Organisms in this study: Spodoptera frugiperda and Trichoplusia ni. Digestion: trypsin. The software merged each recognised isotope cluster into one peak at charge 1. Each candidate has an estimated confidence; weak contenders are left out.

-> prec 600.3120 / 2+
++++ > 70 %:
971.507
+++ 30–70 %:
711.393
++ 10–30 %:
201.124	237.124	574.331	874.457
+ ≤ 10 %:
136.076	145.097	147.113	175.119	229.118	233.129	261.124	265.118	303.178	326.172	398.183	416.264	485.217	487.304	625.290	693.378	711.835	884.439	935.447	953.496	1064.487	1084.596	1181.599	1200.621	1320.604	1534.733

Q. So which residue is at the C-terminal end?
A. Arginine (R)

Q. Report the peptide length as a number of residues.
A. Residues: 10.

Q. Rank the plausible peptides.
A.
1. DLPYHSALQR - 0.99

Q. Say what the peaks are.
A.
175.119: y1
303.178: y2
416.264: y3
487.304: y4
574.331: y5
711.393: y6
874.457: y7
971.507: y8
1084.596: y9
229.118: b2
326.172: b3
693.378: y6-H2O
953.496: y8-H2O
201.124: a2
233.129: int(PY-CO)
261.124: int(PY)
398.183: int(PYH)
485.217: int(PYHS)
136.076: immonium Y

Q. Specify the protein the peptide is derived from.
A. Uncharacterized protein DDB_G0284459-like isoform X1 (LOC113502792, A0A7E5WHX9, Trichoplusia ni), residues 288 to 297.

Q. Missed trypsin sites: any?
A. Zero.

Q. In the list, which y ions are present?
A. y1, y2, y3, y4, y5, y6, y7, y8 and y9.